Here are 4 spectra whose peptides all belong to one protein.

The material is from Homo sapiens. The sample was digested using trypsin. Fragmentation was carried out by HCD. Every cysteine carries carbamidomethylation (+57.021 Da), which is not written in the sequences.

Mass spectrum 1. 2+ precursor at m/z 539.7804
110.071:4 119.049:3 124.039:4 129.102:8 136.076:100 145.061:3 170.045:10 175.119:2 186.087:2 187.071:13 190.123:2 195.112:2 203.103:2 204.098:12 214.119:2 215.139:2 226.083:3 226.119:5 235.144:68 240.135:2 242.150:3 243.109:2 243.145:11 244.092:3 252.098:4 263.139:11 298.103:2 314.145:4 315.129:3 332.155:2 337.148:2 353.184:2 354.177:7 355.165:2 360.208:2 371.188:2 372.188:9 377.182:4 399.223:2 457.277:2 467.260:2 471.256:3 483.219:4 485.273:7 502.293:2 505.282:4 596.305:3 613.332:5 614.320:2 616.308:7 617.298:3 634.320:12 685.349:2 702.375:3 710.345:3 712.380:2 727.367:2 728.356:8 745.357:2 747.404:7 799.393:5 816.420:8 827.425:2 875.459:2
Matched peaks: 204.10 y(2)+ +NA | 332.16 y(3)+ +Q | 702.38 y(6)+ +KEI | 816.42 y(7)+ +N | 263.14 b(2)+ +YV | 377.18 b(3)+ +N | 505.28 b(4)+ +K | 634.32 b(5)+ +E | 747.40 b(6)+ +I | 875.46 b(7)+ +Q | 186.09 y(2)-H2O+ | 187.07 y(2)-NH3+ | 314.15 y(3)-H2O+ | 315.13 y(3)-NH3+ | 685.35 y(6)-NH3+ | 799.39 y(7)-NH3+ | 616.31 b(5)-H2O+ | 617.30 b(5)-NH3+ | 235.14 a(2)+ | 214.12 VN internal | 242.15 IQ internal | 243.11 QN internal | 243.15 NK internal | 354.18 NKE-H2O internal | 372.19 NKE internal | 471.26 VNKE internal | 485.27 NKEI internal | 136.08 Imm-Y
Peptide matches:
* YVNKEIQNA - 99%

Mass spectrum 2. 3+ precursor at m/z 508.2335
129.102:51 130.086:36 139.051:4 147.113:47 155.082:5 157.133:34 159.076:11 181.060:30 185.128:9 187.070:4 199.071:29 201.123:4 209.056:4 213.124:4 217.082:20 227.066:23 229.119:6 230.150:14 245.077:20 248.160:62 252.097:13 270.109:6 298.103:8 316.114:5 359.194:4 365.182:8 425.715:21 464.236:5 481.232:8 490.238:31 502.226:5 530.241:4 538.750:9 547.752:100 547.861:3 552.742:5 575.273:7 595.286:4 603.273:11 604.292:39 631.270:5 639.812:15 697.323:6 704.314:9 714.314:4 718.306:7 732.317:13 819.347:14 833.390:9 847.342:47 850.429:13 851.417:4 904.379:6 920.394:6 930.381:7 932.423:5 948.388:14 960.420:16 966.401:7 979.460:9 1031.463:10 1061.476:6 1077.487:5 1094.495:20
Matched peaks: 147.11 y(1)+ +K | 248.16 y(2)+ +T | 464.24 y(4)+ +SE | 850.43 y(7)+ +TRE | 425.72 y(7)++ | 979.46 y(8)+ +E | 490.24 y(8)++ | 1094.50 y(9)+ +N[Deamidated] | 547.75 y(9)++ | 604.29 y(10)++ +L | 639.81 y(11)++ +A | 697.32 y(12)++ +D | 245.08 b(2)+ +ED | 316.11 b(3)+ +A | 129.10 y(1)-H2O+ | 130.09 y(1)-NH3+ | 230.15 y(2)-H2O+ | 359.19 y(3)-H2O+ | 575.27 y(5)-H2O+ | 481.23 y(8)-H2O++ | 538.75 y(9)-H2O++ | 595.29 y(10)-H2O++ | 227.07 b(2)-H2O+ | 298.10 b(3)-H2O+ | 217.08 a(2)+ | 502.23 p-H2O+++ | 157.13 AL-CO internal | 159.08 DA-CO internal | 185.13 AL internal | 187.07 DA internal | 201.12 LN[Deamidated]-CO internal | 229.12 LN[Deamidated] internal
Peptide matches:
* EDALN[Deamidated]ETRESETK - 99%

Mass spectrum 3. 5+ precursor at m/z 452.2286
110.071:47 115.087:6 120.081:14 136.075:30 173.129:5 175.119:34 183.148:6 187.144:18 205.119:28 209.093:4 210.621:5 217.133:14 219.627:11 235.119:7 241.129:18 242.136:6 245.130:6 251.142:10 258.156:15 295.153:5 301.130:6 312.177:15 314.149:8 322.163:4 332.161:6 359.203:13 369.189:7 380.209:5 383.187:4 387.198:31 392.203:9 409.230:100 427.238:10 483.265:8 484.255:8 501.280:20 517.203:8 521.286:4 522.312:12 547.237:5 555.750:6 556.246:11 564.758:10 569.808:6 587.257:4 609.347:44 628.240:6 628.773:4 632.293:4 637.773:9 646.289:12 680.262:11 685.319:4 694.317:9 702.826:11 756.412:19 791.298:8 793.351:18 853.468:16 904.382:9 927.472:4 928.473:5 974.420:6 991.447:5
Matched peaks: 175.12 y(1)+ +R | 312.18 y(2)+ +H | 409.23 y(3)+ +P | 205.12 y(3)++ | 522.31 y(4)+ +L | 609.35 y(5)+ +S | 756.41 y(6)+ +F | 853.47 y(7)+ +P | 427.24 y(7)++ | 258.16 b(2)+ +TR | 387.20 b(3)+ +E | 484.26 b(4)+ +P | 991.45 b(8)+ | 564.76 b(9)++ +H | 646.29 b(10)++ +Y | 702.83 b(11)++ +L | 295.15 y(2)-NH3+ | 392.20 y(3)-NH3+ | 241.13 b(2)-NH3+ | 369.19 b(3)-H2O+ | 974.42 b(8)-NH3+ | 555.75 b(9)-H2O++ | 556.25 b(9)-NH3++ | 637.77 b(10)-NH3++ | 694.32 b(11)-NH3++ | 359.20 a(3)+ | 217.13 PF-CO internal | 235.12 PH internal | 245.13 PF internal | 301.13 YH internal | 314.15 PFS-H2O internal | 332.16 PFS internal | 517.20 DTYH internal | 110.07 Imm-H | 120.08 Imm-F | 136.08 Imm-Y
Peptide matches:
* TREPQDTYHYLPFSLPHR - 99%

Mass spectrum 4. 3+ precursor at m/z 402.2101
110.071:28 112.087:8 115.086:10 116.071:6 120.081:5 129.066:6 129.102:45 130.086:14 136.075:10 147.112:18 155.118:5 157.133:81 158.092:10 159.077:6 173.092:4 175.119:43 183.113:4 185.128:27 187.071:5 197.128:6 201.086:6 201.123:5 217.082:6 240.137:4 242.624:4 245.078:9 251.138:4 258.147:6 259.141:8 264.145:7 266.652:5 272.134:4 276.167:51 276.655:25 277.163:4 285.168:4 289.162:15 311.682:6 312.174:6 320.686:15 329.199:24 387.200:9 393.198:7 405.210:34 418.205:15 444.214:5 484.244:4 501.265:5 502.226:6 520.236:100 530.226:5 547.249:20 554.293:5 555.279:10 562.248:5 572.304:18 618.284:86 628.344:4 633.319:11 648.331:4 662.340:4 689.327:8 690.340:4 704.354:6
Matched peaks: 175.12 y(1)+ +R | 276.17 y(2)+ +T | 405.21 y(3)+ +E | 520.24 y(4)+ +N[Deamidated] | 633.32 y(5)+ +L | 704.35 y(6)+ +A | 129.10 b(2)++ +KK | 501.27 b(4)+ +ED | 251.14 b(4)++ | 572.30 b(5)+ +A | 158.09 y(1)-NH3+ | 259.14 y(2)-NH3+ | 387.20 y(3)-H2O+ | 502.23 y(4)-H2O+ | 484.24 b(4)-NH3+ | 242.62 b(4)-NH3++ | 554.29 b(5)-H2O+ | 555.28 b(5)-NH3+ | 157.13 AL-CO internal | 159.08 DA-CO internal | 185.13 AL internal | 187.07 DA internal | 217.08 ED-CO internal | 245.08 ED internal | 112.09 Imm-R-NH3
Peptide matches:
* KKEDALN[Deamidated]ETR - 99%

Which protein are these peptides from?
Clusterin (CLU, P10909).

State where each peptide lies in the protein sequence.
YVNKEIQNA (41-49), KKEDALNETR (80-89), EDALNETRESETK (82-94), TREPQDTYHYLPFSLPHR (197-214).

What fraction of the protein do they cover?
Sequence coverage is 9% (42 of 449 residues).